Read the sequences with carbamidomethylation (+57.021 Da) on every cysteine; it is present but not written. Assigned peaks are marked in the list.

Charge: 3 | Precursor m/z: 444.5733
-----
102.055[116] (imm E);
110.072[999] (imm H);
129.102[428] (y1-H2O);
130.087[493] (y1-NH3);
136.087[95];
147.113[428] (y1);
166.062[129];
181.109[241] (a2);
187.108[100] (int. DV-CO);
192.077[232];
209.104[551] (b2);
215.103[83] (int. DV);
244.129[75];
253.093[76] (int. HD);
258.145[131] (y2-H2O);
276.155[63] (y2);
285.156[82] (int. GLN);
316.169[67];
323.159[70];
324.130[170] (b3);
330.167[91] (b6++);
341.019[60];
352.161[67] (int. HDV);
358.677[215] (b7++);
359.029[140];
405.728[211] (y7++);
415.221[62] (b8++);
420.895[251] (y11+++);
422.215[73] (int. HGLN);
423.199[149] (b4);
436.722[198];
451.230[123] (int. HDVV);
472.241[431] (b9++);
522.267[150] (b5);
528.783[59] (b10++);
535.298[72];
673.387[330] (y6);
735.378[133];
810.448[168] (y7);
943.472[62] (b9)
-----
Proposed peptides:
  AHDVVHGLNLEK (firm)
Mods: none
Elemental formula: C58H94N18O18
Explained intensity: 83%
Cleavages seen: 11 of 11
Precursor neutral mass: 1330.698 Da

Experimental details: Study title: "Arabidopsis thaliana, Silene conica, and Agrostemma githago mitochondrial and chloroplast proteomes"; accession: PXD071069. Percoll-gradient chloroplasts from rosette leaves; lysis with PreOmics iST buffer, S-trap trypsin digestion; nanoLC (EASY-nLC 1200, Aurora 25 cm C18, 160 min gradient) on Q Exactive HF, positive ESI, data-dependent top-12 MS/MS; label-free quantification. Sample conditions: organism: Arabidopsis thaliana; strain: Col-0; material: purified chloroplasts from rosette leaves; time: about 9 weeks after sowing; medium: potting mix, short day (10 h light); extract: PreOmics iST lysis, S-trap tryptic digest. The digestion used trypsin. Acquisition details: instrument Q Exactive HF, fragmentation HCD.